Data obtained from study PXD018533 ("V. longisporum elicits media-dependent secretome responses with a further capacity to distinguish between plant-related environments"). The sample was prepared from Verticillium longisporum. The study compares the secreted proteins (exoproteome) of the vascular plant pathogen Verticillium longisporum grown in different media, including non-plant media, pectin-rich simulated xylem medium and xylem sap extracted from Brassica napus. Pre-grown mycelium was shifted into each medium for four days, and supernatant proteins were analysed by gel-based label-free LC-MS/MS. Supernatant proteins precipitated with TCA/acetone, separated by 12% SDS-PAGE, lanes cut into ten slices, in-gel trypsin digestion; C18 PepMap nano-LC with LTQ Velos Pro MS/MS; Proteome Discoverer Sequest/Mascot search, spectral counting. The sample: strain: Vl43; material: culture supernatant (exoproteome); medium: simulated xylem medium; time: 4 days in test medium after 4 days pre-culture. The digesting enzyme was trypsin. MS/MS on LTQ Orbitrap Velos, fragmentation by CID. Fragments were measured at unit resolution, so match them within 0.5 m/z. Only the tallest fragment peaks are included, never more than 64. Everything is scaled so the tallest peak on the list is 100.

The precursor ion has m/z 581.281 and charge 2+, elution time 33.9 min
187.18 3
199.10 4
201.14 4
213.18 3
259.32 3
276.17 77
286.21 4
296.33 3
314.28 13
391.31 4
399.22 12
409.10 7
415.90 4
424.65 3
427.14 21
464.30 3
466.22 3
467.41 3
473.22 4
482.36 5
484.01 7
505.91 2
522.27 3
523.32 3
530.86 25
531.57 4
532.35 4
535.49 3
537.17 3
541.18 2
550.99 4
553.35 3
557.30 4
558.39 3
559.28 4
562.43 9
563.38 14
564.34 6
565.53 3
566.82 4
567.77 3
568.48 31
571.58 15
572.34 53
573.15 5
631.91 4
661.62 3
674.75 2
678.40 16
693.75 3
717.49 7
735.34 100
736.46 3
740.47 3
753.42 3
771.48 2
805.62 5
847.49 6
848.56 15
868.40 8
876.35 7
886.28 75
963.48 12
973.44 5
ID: TPDIGTWDTR
Assignment confidence: almost certain, 99%
PTMs: none; Elemental formula: C50H76N14O18; Monoisotopic mass: 1160.5462 Da; Share of listed intensity explained: 69%; Bonds covered: 7 of 9; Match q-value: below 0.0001; Precursor neutral mass: 1160.547 Da
Fragment ions:
* 735.34 = y(6)
* 276.17 = y(2)
* 886.28 = b(8)
* 572.34 = precursor-18^2
* 530.86 = y(9)^2
* 427.14 = b(4)
* 678.40 = y(5)
* 848.56 = y(7)
* 314.28 = b(3)
* 399.22 = a(4)
* 963.48 = y(8)
* 868.40 = b(8)-18
* 409.10 = b(4)-18
* 391.31 = y(3)
* 559.28 = y(4)-18
* 199.10 = b(2)
* 286.21 = a(3)
* 736.46 = y(6) isotope
* 466.22 = b(5)-18
* 753.42 = b(7)-18
* 771.48 = b(7)